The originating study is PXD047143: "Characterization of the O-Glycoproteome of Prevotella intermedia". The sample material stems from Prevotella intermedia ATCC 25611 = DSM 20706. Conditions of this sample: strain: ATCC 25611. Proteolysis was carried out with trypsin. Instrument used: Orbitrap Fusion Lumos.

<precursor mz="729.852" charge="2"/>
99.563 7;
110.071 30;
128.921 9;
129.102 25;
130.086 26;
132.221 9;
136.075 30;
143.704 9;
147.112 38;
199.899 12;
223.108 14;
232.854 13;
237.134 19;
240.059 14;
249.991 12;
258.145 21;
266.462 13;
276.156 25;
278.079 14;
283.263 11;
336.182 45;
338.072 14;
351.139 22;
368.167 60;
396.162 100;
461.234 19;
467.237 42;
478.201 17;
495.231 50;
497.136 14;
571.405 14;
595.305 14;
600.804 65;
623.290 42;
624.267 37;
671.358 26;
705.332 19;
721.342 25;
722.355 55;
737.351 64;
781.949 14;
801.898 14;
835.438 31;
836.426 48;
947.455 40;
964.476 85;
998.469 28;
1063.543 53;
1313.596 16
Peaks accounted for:
imm(H)	110.07
y1-H2O	129.10
y1-NH3	130.09
y1	147.11
internal HV	237.13
y2-H2O	258.15
y2	276.16
internal M[Dioxidation]N	278.08
a4	368.17
b4	396.16
y4	461.23
a5	467.24
b5-NH3	478.20
b5	495.23
y10++	600.80
b6	623.29
y5	624.27
b7-NH3	705.33
prec-NH3++	721.34
b7	722.36
y6	737.35
b8	835.44
y7	836.43
y8-NH3	947.46
y8	964.48
b9	998.47
y9	1063.54
Proposed sequence: SGNHVQVIM[Dioxidation]NAEK
Posterior probability: 90%
Alternatives: none found
Modified residues: dioxidation on M9 | Explained intensity: 76% | Bonds covered: 9 of 12 | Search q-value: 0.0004 | Precursor neutral mass: 1457.689 Da | Order not fixed by the main ion series: S1-N3, N10-A11